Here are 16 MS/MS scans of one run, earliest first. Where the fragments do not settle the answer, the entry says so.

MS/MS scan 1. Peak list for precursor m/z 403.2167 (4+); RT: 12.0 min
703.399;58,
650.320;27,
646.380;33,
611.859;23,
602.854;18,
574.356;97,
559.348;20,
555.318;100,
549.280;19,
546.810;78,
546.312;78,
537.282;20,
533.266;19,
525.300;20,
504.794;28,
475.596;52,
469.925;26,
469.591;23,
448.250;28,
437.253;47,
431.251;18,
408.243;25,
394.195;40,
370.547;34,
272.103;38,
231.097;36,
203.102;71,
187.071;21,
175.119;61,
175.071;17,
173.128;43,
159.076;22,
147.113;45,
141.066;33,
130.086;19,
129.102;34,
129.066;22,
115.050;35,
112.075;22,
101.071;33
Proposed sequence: GGADSITLHVRGDRR (0.90)
Precursor error: -4.2 ppm | Explained intensity: 47% | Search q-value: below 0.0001 | Source protein: Pyridoxine 5'-phosphate synthase (pdxJ, B2URE7)
Fragment matches:
internal GA-CO	101.071
b2	115.050
internal GA	129.066
internal AD-CO	159.076
y1	175.119
internal AD	187.071
y9+++	370.547
y10+++	408.243
y11+++	437.253
y7++	448.250
y12+++	475.596
y8++	504.794
y9-H2O++	546.312
y9-NH3++	546.810
y9++	555.318
y10-H2O++	602.854
y10++	611.859

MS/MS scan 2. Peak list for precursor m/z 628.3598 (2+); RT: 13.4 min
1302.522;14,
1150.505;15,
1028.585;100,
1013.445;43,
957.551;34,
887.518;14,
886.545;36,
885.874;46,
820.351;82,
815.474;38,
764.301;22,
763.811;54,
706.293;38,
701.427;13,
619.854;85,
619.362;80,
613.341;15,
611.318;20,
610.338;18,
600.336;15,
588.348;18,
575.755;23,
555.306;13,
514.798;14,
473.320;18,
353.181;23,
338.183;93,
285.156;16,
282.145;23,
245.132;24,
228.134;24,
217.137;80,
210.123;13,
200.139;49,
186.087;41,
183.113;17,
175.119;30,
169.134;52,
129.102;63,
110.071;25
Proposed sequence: QVAAANLDVARK (0.99)
Precursor error: +0.5 ppm | Explained intensity: 42% | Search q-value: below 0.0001 | Source protein: Secretion protein HlyD family protein (Amuc_1382, B2UKT3)
Fragment matches:
y1-H2O	129.102
a2	200.139
b2-H2O	210.123
b2	228.134
b3-NH3	282.145
b4-NH3	353.181
y4	473.320
y10++	514.798
b11++	555.306
y5	588.348
p-H2O++	619.362
p-NH3++	619.854
y6	701.427
y7	815.474
y9	957.551
y10	1028.585

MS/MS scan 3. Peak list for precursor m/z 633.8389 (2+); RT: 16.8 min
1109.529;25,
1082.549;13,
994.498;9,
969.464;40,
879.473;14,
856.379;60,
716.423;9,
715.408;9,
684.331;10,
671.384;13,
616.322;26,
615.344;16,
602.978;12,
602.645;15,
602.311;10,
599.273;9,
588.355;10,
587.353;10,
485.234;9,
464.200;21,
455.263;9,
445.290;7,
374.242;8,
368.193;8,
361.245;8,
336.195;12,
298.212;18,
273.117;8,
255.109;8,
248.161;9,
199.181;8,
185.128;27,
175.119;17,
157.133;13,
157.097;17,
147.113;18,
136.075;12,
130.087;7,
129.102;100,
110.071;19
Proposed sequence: IAIIGDTHDSPK (0.90)
Precursor error: +1.3 ppm | Explained intensity: 50% | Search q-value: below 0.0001 | Source protein: Metallophosphoesterase (Amuc_0149, B2ULU9)
Fragment matches:
Imm-H	110.071
y1-H2O	129.102
y1-NH3	130.087
y1	147.113
a2	157.133
b2	185.128
b3	298.212
y9++	485.234
y6	684.331
y8	856.379
y9	969.464
y10	1082.549

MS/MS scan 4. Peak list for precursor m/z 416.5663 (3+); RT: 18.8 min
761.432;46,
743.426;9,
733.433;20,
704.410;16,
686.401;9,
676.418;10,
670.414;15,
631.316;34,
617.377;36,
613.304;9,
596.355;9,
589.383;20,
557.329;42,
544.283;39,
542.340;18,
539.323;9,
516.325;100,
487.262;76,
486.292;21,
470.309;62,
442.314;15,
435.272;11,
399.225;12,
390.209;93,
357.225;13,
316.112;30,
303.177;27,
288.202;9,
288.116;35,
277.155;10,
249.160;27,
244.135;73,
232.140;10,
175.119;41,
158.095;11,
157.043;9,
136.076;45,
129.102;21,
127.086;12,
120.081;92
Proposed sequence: SRILFSGPSAGR (0.50) or SRLLFSGPSAGR (0.50)
Fragment matches (best match):
Imm-F	120.081
y1-NH3	158.095
y1	175.119
y2	232.140
y5++	244.135
y3	303.177
b3	357.225
y4	390.209
a4	442.314
b4	470.309
y5	487.262
y6	544.283
a5	589.383
y7-H2O	613.304
b5	617.377
y7	631.316
a6	676.418
b6-H2O	686.401
b6	704.410
a7	733.433
b7-H2O	743.426
b7	761.432

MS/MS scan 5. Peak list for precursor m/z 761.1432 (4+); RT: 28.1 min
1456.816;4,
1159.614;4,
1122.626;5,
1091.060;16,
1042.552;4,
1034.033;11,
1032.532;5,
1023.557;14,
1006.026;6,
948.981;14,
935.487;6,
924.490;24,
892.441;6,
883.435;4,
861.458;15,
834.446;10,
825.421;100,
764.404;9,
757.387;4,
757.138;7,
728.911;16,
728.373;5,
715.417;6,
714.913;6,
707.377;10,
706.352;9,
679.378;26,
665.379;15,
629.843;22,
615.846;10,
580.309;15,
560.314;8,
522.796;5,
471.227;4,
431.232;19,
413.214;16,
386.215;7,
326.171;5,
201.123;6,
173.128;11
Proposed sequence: VNAAQDLGDRRGETNVSLLGNPGFAQSVR (0.90)
Precursor error: -0.1 ppm | Explained intensity: 29% | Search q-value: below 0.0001
Fragment matches:
y8++	431.232
y5	560.314
y12++	629.843
y6	707.377
y7	764.404
y8	861.458
b17-H2O++	883.435
b17++	892.441
b18++	948.981
y10	1032.532
b20++	1034.033
b21++	1091.060
Likely interfering peptide: TVYRADKPLDVVVPNLDNPR (3+), giving b2 201.123, y3 386.215, b6 706.352, y6 728.373, y7 825.421, b7 834.446, y8 924.490, y9 1023.557, y10 1122.626, b10 1159.614, b13 1456.816

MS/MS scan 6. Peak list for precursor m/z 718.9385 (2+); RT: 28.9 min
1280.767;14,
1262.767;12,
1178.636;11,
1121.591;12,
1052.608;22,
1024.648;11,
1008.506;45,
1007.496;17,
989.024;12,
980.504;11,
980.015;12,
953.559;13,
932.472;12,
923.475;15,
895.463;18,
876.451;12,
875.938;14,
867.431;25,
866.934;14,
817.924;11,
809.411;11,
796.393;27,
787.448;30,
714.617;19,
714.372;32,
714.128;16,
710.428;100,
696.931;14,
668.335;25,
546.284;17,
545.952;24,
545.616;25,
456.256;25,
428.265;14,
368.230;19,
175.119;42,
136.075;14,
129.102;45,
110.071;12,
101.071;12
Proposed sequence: RITLNLQNVPLR (0.90)
Precursor error: +0.1 ppm | Explained intensity: 28% | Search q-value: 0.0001 | Source protein: Type II and III secretion system protein (Amuc_1638, B2UM14)
Fragment matches:
Imm-Q	101.071
y1	175.119
y3-NH3	368.230
p-NH3++	710.428
b8	953.559
b9	1052.608
b11	1262.767
y11	1280.767

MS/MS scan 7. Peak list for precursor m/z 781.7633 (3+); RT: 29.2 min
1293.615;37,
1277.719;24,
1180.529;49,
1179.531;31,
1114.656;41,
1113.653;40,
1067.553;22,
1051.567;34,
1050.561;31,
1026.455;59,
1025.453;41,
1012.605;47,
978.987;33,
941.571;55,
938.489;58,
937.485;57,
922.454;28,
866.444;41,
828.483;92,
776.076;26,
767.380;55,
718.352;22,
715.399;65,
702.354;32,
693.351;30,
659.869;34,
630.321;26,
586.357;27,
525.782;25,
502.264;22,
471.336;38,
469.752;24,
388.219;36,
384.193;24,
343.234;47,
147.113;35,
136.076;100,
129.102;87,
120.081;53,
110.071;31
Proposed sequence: KKLDGFNYTYTALLEDKPVK (0.90)
Precursor error: +6.8 ppm | Explained intensity: 45% | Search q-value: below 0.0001 | Source protein: DEAD/DEAH box helicase domain protein (Amuc_2025, B2UP64)
Fragment matches:
Imm-F	120.081
b2++	129.102
Imm-Y	136.076
y1	147.113
y3	343.234
y5	586.357
y6	715.399
y7	828.483
y8	941.571
y17-NH3++	978.987
y9	1012.605
b9	1067.553
y10	1113.653
y10 isotope	1114.656
Likely interfering peptide: RVFEEGFGCPGLIAVHQNPSGK (3+), giving y4 388.219, y5 502.264, y6 630.321, b6 718.352, y7 767.380, y8 866.444, y9 937.485, b9 1025.453, b11 1179.531

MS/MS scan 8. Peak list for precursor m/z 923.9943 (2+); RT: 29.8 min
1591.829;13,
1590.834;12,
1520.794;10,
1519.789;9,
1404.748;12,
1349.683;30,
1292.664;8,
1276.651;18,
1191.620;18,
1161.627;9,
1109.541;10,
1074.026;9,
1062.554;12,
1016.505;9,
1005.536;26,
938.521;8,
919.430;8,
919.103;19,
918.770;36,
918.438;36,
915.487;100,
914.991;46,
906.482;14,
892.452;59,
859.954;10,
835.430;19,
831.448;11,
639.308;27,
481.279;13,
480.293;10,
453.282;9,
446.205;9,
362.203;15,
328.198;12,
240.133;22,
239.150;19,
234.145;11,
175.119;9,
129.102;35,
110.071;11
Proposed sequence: QKAGIGTWLGPVGGYGASK (0.99)
Precursor error: +0.2 ppm | Explained intensity: 67% | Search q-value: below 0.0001 | Source protein: Enterotoxin (Amuc_0216, B2UMB0)
Fragment matches:
y1-H2O	129.102
y2	234.145
b2-H2O	239.150
b2-NH3	240.133
b3	328.198
y4	362.203
b5-H2O	480.293
b5-NH3	481.279
y7	639.308
y9	835.430
y10	892.452
p-H2O++	914.991
p-NH3++	915.487
y11	1005.536
y12	1191.620
y13	1292.664
y14	1349.683
y16	1519.789
y16 isotope	1520.794
y17	1590.834
y17 isotope	1591.829

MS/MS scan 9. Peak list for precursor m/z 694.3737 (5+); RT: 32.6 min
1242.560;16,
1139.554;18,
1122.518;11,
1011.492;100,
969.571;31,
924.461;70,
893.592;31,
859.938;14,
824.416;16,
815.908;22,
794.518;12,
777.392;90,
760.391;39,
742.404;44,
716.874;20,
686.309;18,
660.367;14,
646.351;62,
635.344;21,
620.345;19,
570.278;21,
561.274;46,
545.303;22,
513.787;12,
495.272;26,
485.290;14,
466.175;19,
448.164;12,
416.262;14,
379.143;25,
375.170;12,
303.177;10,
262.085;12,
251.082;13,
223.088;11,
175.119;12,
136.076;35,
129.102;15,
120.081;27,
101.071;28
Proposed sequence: M[Oxidation]NIINKIEQEQLKADVTPFNVGDTIKVHTR (0.60)
Fragment matches:
Imm-Q	101.071
Imm-F	120.081
y1	175.119
b2	262.085
b3	375.170
y13+++	495.272
y9++	513.787
y11++	620.345
y13++	742.404
Likely interfering peptide: FCQSFMTELQR (2+), giving y2 303.177, b3 379.143, y3 416.262, b4 466.175, y4 545.303, y5 646.351, y6 777.392, y7 924.461, y8 1011.492, y9 1139.554, y10 1242.560

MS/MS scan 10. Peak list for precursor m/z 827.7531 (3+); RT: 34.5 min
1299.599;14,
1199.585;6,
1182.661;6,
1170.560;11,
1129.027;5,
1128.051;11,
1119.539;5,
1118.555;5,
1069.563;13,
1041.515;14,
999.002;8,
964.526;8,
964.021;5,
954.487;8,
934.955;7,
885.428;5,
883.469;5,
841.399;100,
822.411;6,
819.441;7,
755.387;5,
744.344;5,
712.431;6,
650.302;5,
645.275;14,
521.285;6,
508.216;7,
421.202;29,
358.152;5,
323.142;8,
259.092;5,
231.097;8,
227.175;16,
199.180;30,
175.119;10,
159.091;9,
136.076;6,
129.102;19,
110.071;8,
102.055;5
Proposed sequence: LIEEKVNGWIEESLPVHCTER (0.99)
Precursor error: +0.2 ppm | Explained intensity: 83% | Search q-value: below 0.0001 | Source protein: Alanine--tRNA ligase (alaS, B2UKT4)
Fragment matches:
Imm-E	102.055
Imm-H	110.071
Imm-W	159.091
y1	175.119
a2	199.180
b2	227.175
internal TE	231.097
internal EE	259.092
y5++	323.142
internal NGW	358.152
y7++	421.202
y4	508.216
y5	645.275
y11++	650.302
b6	712.431
y6	744.344
b13-H2O++	755.387
y7	841.399
y15++	885.428
y16++	934.955
y8	954.487
y17++	999.002
y9	1041.515
b9	1069.563
y19-NH3++	1119.539
y19++	1128.051
y10	1170.560
b10	1182.661
y11	1299.599

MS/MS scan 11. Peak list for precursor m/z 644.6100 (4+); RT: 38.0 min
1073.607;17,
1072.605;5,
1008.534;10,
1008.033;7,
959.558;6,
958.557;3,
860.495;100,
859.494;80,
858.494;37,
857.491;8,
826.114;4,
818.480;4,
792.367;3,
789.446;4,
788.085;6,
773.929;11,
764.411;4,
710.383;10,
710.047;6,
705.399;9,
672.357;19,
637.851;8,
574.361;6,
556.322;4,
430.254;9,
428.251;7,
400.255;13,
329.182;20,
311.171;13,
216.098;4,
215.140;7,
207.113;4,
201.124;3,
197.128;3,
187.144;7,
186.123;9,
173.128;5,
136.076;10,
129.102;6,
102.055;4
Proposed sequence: KITSKDIPDIYPIGSEIMVQVTK (0.90)
Precursor error: +5.0 ppm | Explained intensity: 11% | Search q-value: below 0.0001 | Source protein: Ribonuclease G (Amuc_0541, B2UP09)
Fragment matches:
Imm-E	102.055
y1-H2O	129.102
Imm-Y	136.076
b10++	556.322
y5	574.361
b11++	637.851
y6	705.399
y14++	789.446
y7	818.480

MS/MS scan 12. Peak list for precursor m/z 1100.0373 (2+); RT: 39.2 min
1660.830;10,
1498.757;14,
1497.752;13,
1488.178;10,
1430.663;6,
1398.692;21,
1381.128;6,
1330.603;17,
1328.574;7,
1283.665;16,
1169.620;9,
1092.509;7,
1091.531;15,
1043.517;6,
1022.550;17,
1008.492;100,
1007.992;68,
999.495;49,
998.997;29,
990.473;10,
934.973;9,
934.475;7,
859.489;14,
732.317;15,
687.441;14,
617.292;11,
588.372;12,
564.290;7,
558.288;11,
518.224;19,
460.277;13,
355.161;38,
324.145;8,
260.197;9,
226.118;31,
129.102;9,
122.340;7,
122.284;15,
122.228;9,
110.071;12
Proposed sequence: SNEYINRELSWLEFNQR as its M+1 isotope (0.35) or SDEYINRELSWLEFNQR (0.25)
Fragment matches (best match):
y4	564.290
y14++	934.475
y14++ isotope	934.973
y15-NH3++	990.473
y15++	998.997
y15++ isotope	999.495
Likely interfering peptide: LAPQEYVDNFYGDVKAEIK (2+), giving y2 260.197, y4 460.277, y5 588.372, y6 687.441, y8 859.489, y9 1022.550, y10 1169.620, y11 1283.665, y12 1398.692, y13 1497.752, y14 1660.830

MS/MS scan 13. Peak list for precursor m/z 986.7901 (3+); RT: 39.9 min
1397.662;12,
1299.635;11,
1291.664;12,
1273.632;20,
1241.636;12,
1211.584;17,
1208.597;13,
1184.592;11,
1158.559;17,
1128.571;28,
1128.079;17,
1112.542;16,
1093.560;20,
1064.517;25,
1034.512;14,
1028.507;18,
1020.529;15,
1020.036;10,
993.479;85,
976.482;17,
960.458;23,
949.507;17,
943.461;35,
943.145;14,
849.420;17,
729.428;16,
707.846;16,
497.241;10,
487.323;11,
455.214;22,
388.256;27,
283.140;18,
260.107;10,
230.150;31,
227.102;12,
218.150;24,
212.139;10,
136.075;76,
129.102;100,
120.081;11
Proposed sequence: MQQGNKTTAPEIDFGEFAPATYAEWR (0.90)
Precursor error: -5.7 ppm | Explained intensity: 33% | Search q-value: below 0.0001 | Source protein: Methylmalonyl-CoA mutase (Amuc_1984, B2UNS9)
Fragment matches:
Imm-F	120.081
Imm-Y	136.075
b2	260.107
internal PEID	455.214
y8++	497.241
b9	960.458
y8	993.479
y9	1064.517
y10	1211.584
b12	1299.635

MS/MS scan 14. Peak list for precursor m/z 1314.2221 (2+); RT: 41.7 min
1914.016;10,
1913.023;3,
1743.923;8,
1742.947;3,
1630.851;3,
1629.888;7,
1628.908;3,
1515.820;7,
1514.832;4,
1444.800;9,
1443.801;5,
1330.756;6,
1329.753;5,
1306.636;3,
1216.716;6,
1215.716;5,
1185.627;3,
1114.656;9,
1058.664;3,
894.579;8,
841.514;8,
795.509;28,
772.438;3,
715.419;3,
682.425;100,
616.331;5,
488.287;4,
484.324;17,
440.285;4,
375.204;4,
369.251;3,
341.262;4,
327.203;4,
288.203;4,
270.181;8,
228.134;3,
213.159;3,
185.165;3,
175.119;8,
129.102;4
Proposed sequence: VIGVAFQGLNNANNTGYVIPTPVIR (0.99)
Precursor error: +2.5 ppm | Explained intensity: 76% | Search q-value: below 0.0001 | Source protein: 2-alkenal reductase (Amuc_0669, B2UPX1)
Fragment matches:
y1	175.119
a2	185.165
b2	213.159
internal LN	228.134
b3	270.181
y2	288.203
b4	369.251
internal GVAF	375.204
b5	440.285
y4	484.324
y6	682.425
b7	715.419
b8	772.438
y7	795.509
y8	894.579
y10	1114.656
y11	1215.716
y11 isotope	1216.716
y12	1329.753
y12 isotope	1330.756
y13	1443.801
y13 isotope	1444.800
y14	1514.832
y18	1913.023

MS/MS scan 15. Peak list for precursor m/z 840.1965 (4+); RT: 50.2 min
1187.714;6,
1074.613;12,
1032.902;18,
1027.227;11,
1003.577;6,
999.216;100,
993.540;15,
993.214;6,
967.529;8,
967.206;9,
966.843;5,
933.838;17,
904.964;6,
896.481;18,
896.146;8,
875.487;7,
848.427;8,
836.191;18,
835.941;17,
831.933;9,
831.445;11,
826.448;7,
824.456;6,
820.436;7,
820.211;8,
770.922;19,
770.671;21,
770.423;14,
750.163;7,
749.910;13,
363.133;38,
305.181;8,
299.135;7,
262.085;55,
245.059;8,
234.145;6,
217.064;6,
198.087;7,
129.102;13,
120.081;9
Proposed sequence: M[Oxidation]NTPVLNDNLRAATEALCNLLAKEDKVVASK (0.90)
Precursor error: +4.1 ppm | Explained intensity: 67% | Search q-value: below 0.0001 | Source protein: YlbF family regulator (Amuc_1588, B2ULM1)
Fragment matches:
y1-H2O	129.102
b2-CH4SO	198.087
y2	234.145
b2-NH3	245.059
b2	262.085
b3-CH4SO	299.135
y3	305.181
b3	363.133
p-NH3++++	835.941
p-NH3++++ isotope	836.191
y8	875.487
y25+++	896.146
y25+++ isotope	896.481
y26+++	933.838
y19-NH3++	993.540
y28+++	999.216
y9	1003.577
y29+++	1032.902
y10	1074.613
y11	1187.714

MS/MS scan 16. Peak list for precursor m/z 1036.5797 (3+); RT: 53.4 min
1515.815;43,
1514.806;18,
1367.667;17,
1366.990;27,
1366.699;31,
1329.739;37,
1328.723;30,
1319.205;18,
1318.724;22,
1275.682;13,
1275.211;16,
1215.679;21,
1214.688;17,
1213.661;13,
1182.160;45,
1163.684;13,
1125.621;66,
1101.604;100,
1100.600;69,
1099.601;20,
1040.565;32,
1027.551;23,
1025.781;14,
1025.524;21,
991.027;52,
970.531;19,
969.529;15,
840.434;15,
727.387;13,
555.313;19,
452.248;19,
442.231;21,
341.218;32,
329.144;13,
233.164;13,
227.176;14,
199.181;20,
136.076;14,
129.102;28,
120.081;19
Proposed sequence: IINMSSVIGLVGNIGQANYAASKAGLIGFTK (0.90)
Precursor error: +10.4 ppm | Explained intensity: 43% | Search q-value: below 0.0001 | Source protein: 3-oxoacyl-[acyl-carrier-protein] reductase (Amuc_0994, B2UQT7)
Fragment matches:
Imm-F	120.081
y1-H2O	129.102
Imm-Y	136.076
a2	199.181
b2	227.176
b3	341.218
y4	452.248
b7-H2O	727.387
y17-NH3++	840.434
y20++	991.027
y21++	1040.565
y23++	1125.621
y12	1163.684
y24++	1182.160
y26++	1275.211
y27++	1318.724
b27++	1328.723

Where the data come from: The biological material was derived from Akkermansia muciniphila ATCC BAA-835. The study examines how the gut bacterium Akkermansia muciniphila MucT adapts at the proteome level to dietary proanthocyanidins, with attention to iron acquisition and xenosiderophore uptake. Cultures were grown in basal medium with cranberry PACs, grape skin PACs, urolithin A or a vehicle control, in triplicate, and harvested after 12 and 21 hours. Experimental condition: strain: MucT (ATCC BAA-835); material: cells; medium: basal medium; treatment: vehicle control; time: 21 h. Digestion enzyme: trypsin. Note that the data were acquired on Orbitrap Exploris 480 with HCD fragmentation.